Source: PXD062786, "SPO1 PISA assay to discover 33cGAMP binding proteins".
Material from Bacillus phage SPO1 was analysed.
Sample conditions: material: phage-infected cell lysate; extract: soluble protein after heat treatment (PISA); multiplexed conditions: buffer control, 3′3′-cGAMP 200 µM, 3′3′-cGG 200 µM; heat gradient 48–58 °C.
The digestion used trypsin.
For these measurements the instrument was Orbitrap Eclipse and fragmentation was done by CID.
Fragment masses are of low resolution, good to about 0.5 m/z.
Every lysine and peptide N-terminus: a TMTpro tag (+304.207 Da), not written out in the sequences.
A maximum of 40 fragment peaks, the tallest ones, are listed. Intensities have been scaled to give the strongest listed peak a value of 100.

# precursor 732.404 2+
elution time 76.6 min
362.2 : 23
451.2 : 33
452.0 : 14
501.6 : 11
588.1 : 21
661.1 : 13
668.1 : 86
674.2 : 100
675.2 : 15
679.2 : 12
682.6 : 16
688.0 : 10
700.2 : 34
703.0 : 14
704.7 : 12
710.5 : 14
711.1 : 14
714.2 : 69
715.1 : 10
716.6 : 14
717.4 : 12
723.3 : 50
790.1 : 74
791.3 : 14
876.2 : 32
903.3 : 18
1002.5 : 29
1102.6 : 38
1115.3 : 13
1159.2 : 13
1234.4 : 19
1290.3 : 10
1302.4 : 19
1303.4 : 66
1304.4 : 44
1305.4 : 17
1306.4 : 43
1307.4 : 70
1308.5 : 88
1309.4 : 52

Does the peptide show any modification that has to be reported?
The answer is no.

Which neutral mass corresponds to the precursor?
Mass (neutral) 1462.793 Da, computed as (m/z − 1.00728) × 2.

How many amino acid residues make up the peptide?
11 residues in total.

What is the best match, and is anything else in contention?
{"GPESDIVLSSR": "99%"}

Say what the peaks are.
674.2	y6
876.2	y8 +SD
1102.6	y10 +PE
362.2	b1 +G
588.1	b3 +PE
790.1	b5 +SD
903.3	b6 +I
1002.5	b7 +V
1115.3	b8 +L
723.3	parent-H2O^2
791.3	b5 isotope

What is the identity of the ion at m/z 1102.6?
m/z 1102.6 is assigned as y10, that is, the last 10 residues (PESDIVLSSR), charge 1+.